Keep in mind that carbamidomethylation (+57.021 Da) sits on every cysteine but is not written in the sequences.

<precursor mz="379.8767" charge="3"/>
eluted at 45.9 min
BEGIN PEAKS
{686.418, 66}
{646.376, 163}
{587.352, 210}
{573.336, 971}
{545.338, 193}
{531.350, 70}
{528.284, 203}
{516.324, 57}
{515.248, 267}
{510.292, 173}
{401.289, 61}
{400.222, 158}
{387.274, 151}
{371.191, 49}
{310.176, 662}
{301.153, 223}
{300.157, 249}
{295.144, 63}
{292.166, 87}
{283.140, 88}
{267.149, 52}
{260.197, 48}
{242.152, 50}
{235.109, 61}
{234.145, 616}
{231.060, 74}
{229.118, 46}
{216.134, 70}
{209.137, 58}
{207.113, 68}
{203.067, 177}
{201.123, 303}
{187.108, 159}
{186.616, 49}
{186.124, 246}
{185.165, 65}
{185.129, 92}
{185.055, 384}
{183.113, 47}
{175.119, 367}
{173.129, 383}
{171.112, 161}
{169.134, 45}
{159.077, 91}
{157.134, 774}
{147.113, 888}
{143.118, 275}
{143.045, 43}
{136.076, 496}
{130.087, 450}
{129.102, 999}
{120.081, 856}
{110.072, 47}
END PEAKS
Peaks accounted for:
| m/z | ion |
|---|---|
| 147.11 | y1 +K |
| 310.18 | y2 +Y |
| 510.29 | y4 +SI |
| 186.12 | b2 +GK |
| 301.15 | b3 +D |
| 400.22 | b4 +V |
| 515.25 | b5 +D |
| 129.10 | y1-H2O |
| 130.09 | y1-NH3 |
| 292.17 | y2-H2O |
| 283.14 | b3-H2O |
| 136.08 | imm. Y |
Top candidate: GKDVDLSIYK
How sure: near certain
Molecular formula: C51H84N12O17 | Calculated monoisotopic mass: 1136.6077 Da | Precursor mass error: +0.5 ppm | Observed mass: 1136.608 Da

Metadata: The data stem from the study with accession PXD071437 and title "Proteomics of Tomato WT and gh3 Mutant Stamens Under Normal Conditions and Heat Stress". The biological source of the sample is Solanum lycopersicum. Digestion was done with trypsin. Tandem mass spectra were obtained on Q Exactive.